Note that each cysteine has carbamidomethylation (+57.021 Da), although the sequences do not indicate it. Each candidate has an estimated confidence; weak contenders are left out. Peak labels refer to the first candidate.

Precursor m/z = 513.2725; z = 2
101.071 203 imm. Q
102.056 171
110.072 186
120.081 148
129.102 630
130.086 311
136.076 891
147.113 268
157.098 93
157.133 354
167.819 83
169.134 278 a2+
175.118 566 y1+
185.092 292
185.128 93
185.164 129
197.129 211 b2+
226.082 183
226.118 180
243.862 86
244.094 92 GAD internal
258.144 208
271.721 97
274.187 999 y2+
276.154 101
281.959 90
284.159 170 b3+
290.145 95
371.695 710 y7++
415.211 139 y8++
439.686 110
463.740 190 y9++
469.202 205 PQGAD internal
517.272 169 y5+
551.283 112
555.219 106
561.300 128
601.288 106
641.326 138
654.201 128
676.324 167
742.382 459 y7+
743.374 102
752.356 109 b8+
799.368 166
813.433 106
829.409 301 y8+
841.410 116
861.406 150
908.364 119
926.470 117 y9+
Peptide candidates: {"VPSPQGADVR": "high"}
Modifications: none
Molecular formula: C43H72N14O15
Theoretical neutral mass: 1024.5302 Da
Share of listed intensity explained: 43%
Cleavages seen: 6 of 9
Residues whose order the peaks leave open: P4-Q5, G6-D8

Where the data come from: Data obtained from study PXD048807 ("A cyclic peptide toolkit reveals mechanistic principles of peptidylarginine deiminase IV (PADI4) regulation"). Organism of origin: Mus musculus. Recorded for this sample: strain: E14 mouse embryonic stem cells; material: cell lysate; genotype: stable expression of human PADI4; extract: cyclic peptide pull-down. Cleaved with trypsin. For these measurements the instrument was Q Exactive and fragmentation was done by HCD.